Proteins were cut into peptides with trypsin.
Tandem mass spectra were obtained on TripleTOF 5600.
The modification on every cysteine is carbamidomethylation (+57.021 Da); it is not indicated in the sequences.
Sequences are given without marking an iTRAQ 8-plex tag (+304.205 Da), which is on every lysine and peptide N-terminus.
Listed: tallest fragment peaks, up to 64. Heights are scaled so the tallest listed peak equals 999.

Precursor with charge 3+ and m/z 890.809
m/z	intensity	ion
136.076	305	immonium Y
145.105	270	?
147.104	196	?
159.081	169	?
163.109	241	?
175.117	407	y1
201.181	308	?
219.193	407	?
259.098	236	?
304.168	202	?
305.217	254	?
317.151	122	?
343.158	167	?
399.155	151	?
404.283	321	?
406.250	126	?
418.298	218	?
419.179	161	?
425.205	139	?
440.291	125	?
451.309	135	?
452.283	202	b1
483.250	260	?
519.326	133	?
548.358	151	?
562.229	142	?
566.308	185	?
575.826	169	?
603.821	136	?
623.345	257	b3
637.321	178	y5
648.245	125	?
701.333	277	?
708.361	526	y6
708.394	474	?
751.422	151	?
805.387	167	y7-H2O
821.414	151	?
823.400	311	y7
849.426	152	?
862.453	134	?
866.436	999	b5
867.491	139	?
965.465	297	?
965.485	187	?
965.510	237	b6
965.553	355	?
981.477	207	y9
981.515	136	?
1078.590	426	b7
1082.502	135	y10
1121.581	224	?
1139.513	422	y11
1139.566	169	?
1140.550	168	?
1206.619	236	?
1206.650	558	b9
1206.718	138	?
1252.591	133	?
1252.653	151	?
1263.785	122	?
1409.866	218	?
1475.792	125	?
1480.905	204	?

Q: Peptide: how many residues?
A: Length: 23 residues.

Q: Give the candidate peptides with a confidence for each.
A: FGNQDVIAGVILGTGTN[Deamidated]AAYVER - 0.98

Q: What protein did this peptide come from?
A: Phosphotransferase (Ahy_B05g074721, A0A444YZK1), residues 238 to 260; the same sequence is also encoded elsewhere (other genes: 1).

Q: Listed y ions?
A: y1, y5, y6, y7, y9, y10 and y11.